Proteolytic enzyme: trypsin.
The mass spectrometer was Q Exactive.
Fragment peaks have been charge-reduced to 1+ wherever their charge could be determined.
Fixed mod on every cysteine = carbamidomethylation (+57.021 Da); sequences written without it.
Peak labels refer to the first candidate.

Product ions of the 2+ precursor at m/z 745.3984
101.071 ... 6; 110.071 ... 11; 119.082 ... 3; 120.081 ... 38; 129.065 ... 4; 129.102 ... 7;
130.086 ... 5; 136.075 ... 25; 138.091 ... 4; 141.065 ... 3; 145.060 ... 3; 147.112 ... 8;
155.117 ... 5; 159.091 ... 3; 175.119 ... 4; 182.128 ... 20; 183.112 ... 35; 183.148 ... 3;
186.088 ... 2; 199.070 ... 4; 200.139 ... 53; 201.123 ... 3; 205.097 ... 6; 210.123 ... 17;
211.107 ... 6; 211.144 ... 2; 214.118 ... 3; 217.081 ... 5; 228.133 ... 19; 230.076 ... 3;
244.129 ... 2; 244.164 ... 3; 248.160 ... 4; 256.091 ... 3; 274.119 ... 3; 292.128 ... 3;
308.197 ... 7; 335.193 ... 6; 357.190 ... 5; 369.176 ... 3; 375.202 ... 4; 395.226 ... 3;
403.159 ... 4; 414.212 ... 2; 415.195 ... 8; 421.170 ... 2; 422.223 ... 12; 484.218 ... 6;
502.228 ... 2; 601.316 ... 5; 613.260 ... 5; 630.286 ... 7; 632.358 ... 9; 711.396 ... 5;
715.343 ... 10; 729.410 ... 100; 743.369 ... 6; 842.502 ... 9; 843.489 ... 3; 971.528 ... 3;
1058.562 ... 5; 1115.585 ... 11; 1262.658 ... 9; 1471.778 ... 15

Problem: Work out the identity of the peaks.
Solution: 147.112 = y1 | 248.160 = y2 | 335.193 = y3 | 422.223 = y4 | 632.358 = y6 | 729.410 = y7 | 842.502 = y8 | 971.528 = y9 | 1058.562 = y10 | 1115.585 = y11 | 1262.658 = y12 | 228.133 = b2 | 375.202 = b3 | 129.102 = y1-18 | 130.086 = y1-17 | 711.396 = y7-18 | 210.123 = b2-18 | 211.107 = b2-17 | 357.190 = b3-18 | 414.212 = b4-18 | 415.195 = b4-17 | 502.228 = b5-17 | 630.286 = b6-18 | 743.369 = b7-18 | 101.071 = a1 | 200.139 = a2 | 145.060 = internal GS | 183.112 = internal IS-18 | 183.148 = internal LP-28 | 199.070 = internal SE-18 | 201.123 = internal IS | 205.097 = internal FG | 211.144 = internal LP | 217.081 = internal SE | 274.119 = internal FGS-18 | 292.128 = internal FGS | 308.197 = internal LPP | 395.226 = internal PPIS | 421.170 = internal FGSE | 120.081 = F immonium

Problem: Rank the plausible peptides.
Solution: QVFGSELPPISSTK, probability 99%